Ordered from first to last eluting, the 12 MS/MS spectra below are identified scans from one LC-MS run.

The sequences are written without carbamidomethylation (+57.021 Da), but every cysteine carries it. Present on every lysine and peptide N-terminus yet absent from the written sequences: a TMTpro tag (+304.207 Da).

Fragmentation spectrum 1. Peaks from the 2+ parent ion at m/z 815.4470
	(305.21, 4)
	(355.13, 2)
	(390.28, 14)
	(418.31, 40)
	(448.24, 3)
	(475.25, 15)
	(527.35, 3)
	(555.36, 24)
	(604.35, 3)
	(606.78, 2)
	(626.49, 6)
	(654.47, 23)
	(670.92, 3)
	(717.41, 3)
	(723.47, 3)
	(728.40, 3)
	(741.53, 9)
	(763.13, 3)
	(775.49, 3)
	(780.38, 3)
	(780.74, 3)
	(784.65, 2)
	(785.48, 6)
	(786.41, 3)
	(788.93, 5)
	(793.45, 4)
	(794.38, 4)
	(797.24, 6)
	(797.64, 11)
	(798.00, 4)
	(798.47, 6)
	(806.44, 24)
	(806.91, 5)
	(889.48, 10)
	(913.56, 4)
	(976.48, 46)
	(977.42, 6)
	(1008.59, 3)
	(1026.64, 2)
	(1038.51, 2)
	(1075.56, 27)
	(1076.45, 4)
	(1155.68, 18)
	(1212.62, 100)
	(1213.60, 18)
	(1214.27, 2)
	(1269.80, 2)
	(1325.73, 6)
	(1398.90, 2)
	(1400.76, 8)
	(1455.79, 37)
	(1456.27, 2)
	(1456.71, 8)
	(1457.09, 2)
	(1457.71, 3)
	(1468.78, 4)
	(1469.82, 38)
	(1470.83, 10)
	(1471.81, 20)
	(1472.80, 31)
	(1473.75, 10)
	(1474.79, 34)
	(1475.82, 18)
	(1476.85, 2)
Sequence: IHVSATLENADR (prob. 99%)
Peak labels:
* 1212.62 = y11+
* 976.48 = y9+
* 418.31 = b1+
* 1455.79 = b11+
* 1075.56 = y10+
* 555.36 = b2+
* 806.44 = p-H2O++
* 654.47 = b3+
* 1155.68 = b8+
* 1213.60 = y11+ isotope
* 475.25 = y4+
* 390.28 = a1+
* 889.48 = y8+
* 741.53 = b4+
* 626.49 = a3+
* 977.42 = y9+ isotope
* 913.56 = b6+
* 1076.45 = y10+ isotope
* 604.35 = y5+
* 723.47 = b4-H2O+
* 717.41 = y6+
* 527.35 = a2+
* 1008.59 = b7-H2O+
* 784.65 = a5+
* 606.78 = y11++
* 1026.64 = b7+
* 1269.80 = b9+

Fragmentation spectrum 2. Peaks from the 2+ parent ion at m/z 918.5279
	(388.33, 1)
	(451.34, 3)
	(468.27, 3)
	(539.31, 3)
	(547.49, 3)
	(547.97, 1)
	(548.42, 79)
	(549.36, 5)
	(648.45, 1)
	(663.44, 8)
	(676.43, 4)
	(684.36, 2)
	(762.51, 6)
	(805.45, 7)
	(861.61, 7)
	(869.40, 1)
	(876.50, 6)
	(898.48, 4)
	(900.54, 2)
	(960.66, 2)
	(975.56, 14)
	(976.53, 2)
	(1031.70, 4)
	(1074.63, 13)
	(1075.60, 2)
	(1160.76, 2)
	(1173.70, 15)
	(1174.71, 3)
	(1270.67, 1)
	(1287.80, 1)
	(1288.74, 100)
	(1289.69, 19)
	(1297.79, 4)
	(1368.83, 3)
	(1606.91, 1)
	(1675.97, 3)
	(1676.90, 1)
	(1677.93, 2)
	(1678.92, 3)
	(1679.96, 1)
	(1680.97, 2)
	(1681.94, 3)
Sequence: YAHEAVVVDPK (prob. 99%)
Peak labels:
* 1288.74 = b9+
* 548.42 = y2+
* 1289.69 = b9+ isotope
* 1173.70 = b8+
* 975.56 = b6+
* 1074.63 = b7+
* 663.44 = y3+
* 861.61 = y5+
* 805.45 = b4+
* 876.50 = b5+
* 762.51 = y4+
* 549.36 = y2+ isotope
* 1031.70 = y7+
* 1297.79 = y9+
* 676.43 = b3+
* 451.34 = y1+
* 468.27 = b1+
* 1368.83 = y10+
* 539.31 = b2+
* 1174.71 = b8+ isotope
* 1160.76 = y8+
* 960.66 = y6+
* 1075.60 = b7+ isotope
* 976.53 = b6+ isotope
* 1270.67 = b9-H2O+
* 648.45 = a3+

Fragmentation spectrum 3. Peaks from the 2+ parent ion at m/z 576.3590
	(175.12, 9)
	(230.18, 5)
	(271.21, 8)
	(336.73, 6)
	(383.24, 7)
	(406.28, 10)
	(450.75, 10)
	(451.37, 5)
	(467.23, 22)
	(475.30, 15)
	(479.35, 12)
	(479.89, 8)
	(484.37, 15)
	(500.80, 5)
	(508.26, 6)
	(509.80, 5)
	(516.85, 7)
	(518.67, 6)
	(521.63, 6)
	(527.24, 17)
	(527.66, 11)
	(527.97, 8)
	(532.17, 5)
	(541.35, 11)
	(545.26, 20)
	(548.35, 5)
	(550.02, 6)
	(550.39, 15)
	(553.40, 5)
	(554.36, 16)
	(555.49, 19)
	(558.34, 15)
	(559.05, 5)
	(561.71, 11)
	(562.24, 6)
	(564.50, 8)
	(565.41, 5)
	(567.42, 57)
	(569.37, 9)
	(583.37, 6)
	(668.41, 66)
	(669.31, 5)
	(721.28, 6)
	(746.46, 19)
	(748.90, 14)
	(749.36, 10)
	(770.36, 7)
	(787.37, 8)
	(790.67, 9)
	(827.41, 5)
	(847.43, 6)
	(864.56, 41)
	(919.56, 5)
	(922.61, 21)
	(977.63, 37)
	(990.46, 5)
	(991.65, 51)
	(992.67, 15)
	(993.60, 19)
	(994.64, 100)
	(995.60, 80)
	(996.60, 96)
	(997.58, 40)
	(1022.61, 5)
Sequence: TYVPVIR (prob. 95%)
Peak labels:
* 668.41 = b3+
* 567.42 = p-H2O++
* 864.56 = b5+
* 977.63 = b6+
* 467.23 = y4-NH3+
* 746.46 = y6+
* 484.37 = y4+
* 541.35 = a2+
* 406.28 = b1+
* 569.37 = b2+
* 175.12 = y1+
* 271.21 = y2-NH3+
* 583.37 = y5+
* 669.31 = b3+ isotope

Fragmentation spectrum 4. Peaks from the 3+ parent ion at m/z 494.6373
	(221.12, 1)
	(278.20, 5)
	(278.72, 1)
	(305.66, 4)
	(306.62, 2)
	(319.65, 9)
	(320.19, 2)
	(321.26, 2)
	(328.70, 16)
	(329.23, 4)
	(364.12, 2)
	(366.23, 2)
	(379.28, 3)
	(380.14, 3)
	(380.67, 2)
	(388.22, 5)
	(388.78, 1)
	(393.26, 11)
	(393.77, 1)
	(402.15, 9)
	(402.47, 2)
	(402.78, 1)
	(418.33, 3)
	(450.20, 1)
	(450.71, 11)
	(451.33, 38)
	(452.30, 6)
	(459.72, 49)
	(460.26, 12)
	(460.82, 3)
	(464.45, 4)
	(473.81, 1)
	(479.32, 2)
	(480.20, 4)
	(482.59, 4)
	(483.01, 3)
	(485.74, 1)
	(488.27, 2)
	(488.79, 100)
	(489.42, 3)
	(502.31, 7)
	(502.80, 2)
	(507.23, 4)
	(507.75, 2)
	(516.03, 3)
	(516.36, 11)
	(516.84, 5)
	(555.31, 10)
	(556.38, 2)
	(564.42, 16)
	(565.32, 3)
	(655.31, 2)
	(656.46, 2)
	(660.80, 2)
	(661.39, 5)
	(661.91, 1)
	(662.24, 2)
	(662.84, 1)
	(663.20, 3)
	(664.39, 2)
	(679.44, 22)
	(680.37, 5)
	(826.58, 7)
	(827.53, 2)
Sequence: IHTFDIK (prob. 99%)
Peak labels:
* 488.79 = p-H2O+++
* 459.72 = b5++
* 451.33 = y1+
* 679.44 = y3+
* 328.70 = b3++
* 564.42 = y2+
* 393.26 = b4-H2O++
* 516.36 = b6++
* 450.71 = b5-H2O++
* 555.31 = b2+
* 402.15 = b4++
* 826.58 = y4+
* 452.30 = y1+ isotope
* 278.20 = b2++
* 680.37 = y3+ isotope
* 661.39 = y3-H2O+
* 464.45 = y5++
* 565.32 = y2+ isotope
* 418.33 = b1+
* 827.53 = y4+ isotope
* 556.38 = b2+ isotope

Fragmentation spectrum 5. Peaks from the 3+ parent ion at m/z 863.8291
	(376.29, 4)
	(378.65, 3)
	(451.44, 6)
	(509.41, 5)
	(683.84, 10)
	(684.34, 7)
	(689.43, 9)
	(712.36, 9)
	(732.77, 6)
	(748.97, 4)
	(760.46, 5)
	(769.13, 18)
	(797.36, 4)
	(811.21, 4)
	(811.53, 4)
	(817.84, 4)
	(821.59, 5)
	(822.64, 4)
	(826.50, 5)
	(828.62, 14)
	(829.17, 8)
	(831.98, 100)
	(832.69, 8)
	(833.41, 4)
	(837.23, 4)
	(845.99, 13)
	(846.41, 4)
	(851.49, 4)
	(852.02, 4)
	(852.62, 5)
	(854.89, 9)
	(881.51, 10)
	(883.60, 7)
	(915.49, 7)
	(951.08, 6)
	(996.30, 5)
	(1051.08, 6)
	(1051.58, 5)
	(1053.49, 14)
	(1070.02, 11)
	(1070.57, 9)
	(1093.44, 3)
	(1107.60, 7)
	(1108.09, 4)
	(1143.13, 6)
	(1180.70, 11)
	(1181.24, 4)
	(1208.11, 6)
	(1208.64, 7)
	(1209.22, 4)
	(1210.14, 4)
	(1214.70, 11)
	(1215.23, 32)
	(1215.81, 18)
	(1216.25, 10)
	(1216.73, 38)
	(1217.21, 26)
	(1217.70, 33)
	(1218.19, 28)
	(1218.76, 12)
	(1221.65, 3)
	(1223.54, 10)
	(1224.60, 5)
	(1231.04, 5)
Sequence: ALAEAGFEQNEEIKK (prob. 90%)
Peak labels:
* 1070.02 = b14++
* 689.43 = b4+
* 883.60 = y2+
* 915.49 = y10++
* 951.08 = y11++
* 451.44 = y1+
* 1051.08 = y13++
* 760.46 = b5+
* 376.29 = b1+
* 797.36 = b12++
* 748.97 = y7++
* 1221.65 = b9+
* 1093.44 = b8+

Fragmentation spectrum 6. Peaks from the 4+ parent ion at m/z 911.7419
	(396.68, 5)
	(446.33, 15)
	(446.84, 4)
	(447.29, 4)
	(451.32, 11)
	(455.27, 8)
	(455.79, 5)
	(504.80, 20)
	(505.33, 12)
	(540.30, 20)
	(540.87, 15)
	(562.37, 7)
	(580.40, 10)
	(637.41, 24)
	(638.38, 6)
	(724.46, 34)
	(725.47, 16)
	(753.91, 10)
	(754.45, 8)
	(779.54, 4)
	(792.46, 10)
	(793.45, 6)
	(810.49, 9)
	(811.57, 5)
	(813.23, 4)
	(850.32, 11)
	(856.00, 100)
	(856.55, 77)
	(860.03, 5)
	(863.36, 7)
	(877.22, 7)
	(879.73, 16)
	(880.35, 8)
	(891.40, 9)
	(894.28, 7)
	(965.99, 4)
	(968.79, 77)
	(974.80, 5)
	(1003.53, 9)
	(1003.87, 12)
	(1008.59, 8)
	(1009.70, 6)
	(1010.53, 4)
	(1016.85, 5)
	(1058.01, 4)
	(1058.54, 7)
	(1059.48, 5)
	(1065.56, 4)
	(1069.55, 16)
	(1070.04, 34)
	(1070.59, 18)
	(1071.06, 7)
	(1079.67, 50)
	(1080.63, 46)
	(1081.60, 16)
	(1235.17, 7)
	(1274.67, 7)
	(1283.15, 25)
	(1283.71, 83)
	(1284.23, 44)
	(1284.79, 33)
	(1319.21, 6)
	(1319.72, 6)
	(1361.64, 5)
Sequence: AADFTVVAPPTDDKTPPETSATVSGEK (prob. 90%)
Peak labels:
* 856.00 = y19+++
* 1079.67 = b8+
* 1070.04 = b15++
* 724.46 = y4+
* 1283.15 = y19++
* 637.41 = y3+
* 540.30 = b8++
* 504.80 = b7++
* 879.73 = y20+++
* 725.47 = y4+ isotope
* 451.32 = y1+
* 753.91 = y12++
* 580.40 = y2+
* 792.46 = b5-H2O+
* 810.49 = b5+
* 891.40 = b6-H2O+
* 455.27 = b6++
* 1008.59 = b7+
* 793.45 = b5-H2O+ isotope
* 638.38 = y3+ isotope
* 1009.70 = b7+ isotope
* 811.57 = b5+ isotope
* 1065.56 = y8-NH3+

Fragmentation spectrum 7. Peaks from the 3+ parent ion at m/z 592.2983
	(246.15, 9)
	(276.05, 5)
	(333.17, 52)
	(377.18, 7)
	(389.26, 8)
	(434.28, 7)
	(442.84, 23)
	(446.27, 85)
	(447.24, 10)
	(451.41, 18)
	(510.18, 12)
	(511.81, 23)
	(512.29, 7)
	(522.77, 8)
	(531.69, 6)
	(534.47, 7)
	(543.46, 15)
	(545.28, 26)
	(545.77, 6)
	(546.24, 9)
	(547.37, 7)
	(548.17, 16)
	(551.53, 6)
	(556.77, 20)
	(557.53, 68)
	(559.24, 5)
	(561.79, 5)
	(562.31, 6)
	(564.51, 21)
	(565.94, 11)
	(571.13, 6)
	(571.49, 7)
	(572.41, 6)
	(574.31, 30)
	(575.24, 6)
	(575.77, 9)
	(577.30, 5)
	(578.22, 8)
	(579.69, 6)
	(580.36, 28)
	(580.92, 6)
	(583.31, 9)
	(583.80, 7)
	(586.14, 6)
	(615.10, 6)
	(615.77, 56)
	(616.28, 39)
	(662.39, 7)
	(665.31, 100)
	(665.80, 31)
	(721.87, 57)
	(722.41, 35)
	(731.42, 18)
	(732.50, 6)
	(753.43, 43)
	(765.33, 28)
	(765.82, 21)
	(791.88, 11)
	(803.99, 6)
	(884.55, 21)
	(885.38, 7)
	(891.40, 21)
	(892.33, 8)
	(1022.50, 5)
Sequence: EVGYMCDAVLSAR (prob. 99%)
Peak labels:
* 665.31 = b9++
* 446.27 = y4+
* 721.87 = b10++
* 615.77 = b8++
* 333.17 = y3+
* 753.43 = b4+
* 765.33 = b11++
* 580.36 = b7++
* 545.28 = y5+
* 442.84 = b5++
* 511.81 = y9++
* 891.40 = y8+
* 884.55 = b5+
* 731.42 = y7+
* 791.88 = b12-H2O++
* 447.24 = y4+ isotope
* 246.15 = y2+
* 522.77 = b6++
* 892.33 = y8+ isotope
* 434.28 = b1+
* 885.38 = b5+ isotope
* 662.39 = y12-H2O++
* 732.50 = y7+ isotope
* 562.31 = a3+
* 1022.50 = y9+

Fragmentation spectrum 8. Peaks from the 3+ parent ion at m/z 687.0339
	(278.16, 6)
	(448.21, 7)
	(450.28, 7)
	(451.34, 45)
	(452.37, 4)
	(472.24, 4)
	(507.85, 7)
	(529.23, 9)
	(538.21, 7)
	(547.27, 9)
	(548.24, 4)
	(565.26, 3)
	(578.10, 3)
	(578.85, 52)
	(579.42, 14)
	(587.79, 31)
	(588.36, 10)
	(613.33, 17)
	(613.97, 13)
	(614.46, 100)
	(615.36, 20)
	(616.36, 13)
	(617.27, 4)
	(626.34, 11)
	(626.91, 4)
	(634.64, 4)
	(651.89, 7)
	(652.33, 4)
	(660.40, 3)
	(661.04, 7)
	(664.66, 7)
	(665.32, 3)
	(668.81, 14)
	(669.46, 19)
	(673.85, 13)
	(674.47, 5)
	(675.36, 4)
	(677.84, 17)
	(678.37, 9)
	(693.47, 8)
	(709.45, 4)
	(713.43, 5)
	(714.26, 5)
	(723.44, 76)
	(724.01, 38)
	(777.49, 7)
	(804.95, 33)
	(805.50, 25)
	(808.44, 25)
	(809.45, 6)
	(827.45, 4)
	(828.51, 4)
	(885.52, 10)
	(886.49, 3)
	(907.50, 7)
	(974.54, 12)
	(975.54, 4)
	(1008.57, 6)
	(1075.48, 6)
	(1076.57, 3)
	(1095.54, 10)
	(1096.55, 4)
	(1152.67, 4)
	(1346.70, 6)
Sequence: TYEEFTVGDVYK (prob. 99%)
Peak labels:
* 614.46 = y2+
* 723.44 = b10++
* 578.85 = b7-H2O++
* 451.34 = y1+
* 804.95 = b11++
* 587.79 = b7++
* 615.36 = y2+ isotope
* 673.85 = b9++
* 974.54 = b5+
* 885.52 = y5+
* 529.23 = b6-H2O++
* 538.21 = b6++
* 1075.48 = b6+
* 1346.70 = b9+
* 713.43 = y3+
* 828.51 = y4+
* 975.54 = b5+ isotope
* 452.37 = y1+ isotope
* 1076.57 = b6+ isotope
* 886.49 = y5+ isotope

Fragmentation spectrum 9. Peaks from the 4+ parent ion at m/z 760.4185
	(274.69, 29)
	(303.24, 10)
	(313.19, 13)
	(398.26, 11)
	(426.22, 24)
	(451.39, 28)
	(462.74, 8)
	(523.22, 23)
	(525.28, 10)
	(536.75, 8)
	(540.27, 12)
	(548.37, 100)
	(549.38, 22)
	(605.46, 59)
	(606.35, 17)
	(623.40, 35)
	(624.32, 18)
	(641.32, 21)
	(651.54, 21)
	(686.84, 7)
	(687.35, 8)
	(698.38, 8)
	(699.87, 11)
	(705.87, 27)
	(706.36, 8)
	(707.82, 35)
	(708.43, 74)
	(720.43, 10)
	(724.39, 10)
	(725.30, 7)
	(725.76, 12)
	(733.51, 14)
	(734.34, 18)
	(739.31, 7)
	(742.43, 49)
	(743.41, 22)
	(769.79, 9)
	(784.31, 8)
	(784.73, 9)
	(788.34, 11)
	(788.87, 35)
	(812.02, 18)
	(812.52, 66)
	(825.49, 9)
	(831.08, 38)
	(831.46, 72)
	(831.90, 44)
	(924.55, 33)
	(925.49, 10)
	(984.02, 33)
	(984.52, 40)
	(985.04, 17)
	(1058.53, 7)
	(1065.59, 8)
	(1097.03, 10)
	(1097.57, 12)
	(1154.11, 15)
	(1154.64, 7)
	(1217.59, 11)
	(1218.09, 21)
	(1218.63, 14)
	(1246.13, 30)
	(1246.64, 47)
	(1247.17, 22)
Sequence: IEIYTPPYLYHGSQPELGAGPK (prob. 99%)
Peak labels:
* 548.37 = y2+
* 605.46 = y3+
* 831.90 = y20+++
* 924.55 = b5+
* 984.02 = b14++
* 1246.13 = b20++
* 451.39 = y1+
* 705.87 = y17+++
* 549.38 = y2+ isotope
* 1218.09 = b19++
* 641.32 = y15+++ or b8++
* 606.35 = y3+ isotope
* 733.51 = y5+
* 925.49 = b5+ isotope
* 1097.03 = b16++
* 303.24 = y3++
* 462.74 = b5++
* 1058.53 = y17++

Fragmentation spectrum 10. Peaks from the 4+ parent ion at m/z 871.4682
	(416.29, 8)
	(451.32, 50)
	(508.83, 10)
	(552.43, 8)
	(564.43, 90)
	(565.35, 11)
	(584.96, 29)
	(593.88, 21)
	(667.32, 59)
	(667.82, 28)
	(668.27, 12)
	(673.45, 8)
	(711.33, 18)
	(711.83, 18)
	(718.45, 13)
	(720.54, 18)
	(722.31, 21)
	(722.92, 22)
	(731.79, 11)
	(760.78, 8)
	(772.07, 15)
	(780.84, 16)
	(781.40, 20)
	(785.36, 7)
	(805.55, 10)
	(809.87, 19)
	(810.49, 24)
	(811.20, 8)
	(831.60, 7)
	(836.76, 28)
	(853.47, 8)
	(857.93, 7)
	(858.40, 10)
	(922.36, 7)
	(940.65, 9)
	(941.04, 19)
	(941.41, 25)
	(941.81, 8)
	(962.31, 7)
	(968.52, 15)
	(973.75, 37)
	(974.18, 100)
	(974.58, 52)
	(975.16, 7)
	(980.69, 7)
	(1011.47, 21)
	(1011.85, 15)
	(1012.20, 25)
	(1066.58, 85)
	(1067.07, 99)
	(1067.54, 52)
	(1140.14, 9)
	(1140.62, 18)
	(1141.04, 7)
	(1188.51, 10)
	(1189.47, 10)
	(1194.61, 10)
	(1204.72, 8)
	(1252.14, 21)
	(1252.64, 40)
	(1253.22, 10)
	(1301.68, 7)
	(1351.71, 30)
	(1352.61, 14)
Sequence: VAAGDIANSTFPVAIPGHSDYDPYGVLK (prob. 90%)
Peak labels:
* 564.43 = y2+
* 1066.58 = y17++
* 451.32 = y1+
* 1351.71 = b11+
* 1012.20 = b18++
* 1252.14 = b22++
* 809.87 = b14++
* 720.54 = y4+
* 968.52 = y15++
* 1352.61 = b11+ isotope
* 718.45 = b5+
* 565.35 = y2+ isotope
* 1194.61 = b21++
* 1140.14 = y18++
* 552.43 = b9++
* 1204.72 = b10+
* 760.78 = y18+++
* 980.69 = y6+
* 831.60 = b6+

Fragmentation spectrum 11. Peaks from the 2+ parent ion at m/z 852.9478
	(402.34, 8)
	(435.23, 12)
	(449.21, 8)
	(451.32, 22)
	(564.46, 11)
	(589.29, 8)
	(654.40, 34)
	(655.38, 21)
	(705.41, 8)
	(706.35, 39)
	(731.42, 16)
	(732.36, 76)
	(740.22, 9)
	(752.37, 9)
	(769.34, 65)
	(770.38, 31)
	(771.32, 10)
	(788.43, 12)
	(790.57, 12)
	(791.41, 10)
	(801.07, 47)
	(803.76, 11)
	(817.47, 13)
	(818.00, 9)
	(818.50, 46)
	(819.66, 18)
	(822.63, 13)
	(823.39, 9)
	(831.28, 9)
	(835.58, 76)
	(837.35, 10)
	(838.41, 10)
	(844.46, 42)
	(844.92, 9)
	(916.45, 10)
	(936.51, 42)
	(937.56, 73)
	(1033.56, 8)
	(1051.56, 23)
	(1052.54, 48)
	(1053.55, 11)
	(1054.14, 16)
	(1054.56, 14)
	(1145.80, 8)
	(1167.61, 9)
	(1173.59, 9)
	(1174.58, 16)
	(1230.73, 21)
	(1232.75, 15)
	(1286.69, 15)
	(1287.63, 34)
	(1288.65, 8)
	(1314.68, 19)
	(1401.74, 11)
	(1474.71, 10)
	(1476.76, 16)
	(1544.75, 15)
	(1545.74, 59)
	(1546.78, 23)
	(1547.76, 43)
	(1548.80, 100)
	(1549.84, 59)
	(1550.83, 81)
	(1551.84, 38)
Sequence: SFDDVFTGLPFR (prob. 90%)
Peak labels:
* 769.34 = b4+
* 936.51 = y8+
* 654.40 = b3+
* 770.38 = b4+ isotope
* 1051.56 = y9+
* 1286.69 = b9+
* 837.35 = y7+
* 1173.59 = b8+
* 589.29 = y5+
* 1033.56 = y9-H2O+

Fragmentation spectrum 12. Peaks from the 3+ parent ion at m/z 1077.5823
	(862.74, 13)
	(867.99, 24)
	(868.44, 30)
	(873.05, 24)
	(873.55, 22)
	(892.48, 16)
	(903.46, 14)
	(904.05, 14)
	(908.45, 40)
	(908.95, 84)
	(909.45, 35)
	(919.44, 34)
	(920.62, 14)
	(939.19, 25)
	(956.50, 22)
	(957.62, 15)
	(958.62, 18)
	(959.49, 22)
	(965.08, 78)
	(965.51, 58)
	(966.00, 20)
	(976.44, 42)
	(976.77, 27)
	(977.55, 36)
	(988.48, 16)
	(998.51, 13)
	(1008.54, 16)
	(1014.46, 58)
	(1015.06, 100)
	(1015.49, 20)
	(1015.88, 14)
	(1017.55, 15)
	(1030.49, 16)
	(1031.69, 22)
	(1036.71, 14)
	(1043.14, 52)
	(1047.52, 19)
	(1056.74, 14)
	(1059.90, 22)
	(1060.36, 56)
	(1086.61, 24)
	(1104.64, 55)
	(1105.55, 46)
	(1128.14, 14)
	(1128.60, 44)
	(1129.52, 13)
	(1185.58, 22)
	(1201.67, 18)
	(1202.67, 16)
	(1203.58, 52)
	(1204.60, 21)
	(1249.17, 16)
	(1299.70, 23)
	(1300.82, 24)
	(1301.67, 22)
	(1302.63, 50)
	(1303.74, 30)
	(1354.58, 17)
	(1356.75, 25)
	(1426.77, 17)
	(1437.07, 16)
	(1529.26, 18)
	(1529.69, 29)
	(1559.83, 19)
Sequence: TAIADLAAGLVEEGEAIVVGAGTTTQELAR (prob. 90%)
Peak labels:
* 1015.06 = b18++
* 908.95 = b16++
* 965.08 = b17++
* 1104.64 = y11+
* 1203.58 = y12+
* 1302.63 = y13+
* 1105.55 = y11+ isotope
* 1128.60 = b21++
* 976.44 = y9+
* 919.44 = y8+
* 1303.74 = y13+ isotope
* 1300.82 = b11+
* 873.05 = b15++
* 1301.67 = b11+ isotope
* 1185.58 = y12-H2O+
* 1204.60 = y12+ isotope
* 1047.52 = y10+
* 1529.26 = b29++
* 1201.67 = b10+
* 1030.49 = y10-NH3+
* 1202.67 = b10+ isotope
* 920.62 = y8+ isotope

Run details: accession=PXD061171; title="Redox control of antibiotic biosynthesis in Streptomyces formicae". Source organism: Streptomyces formicae. Sample details: material: whole-cell biomass; medium: SFM agar; time: 5 days growth. Digestion enzyme: trypsin. Fragmentation by CID; spectra measured on Orbitrap Eclipse. Low-resolution MS/MS; allow 0.5 m/z on fragment masses.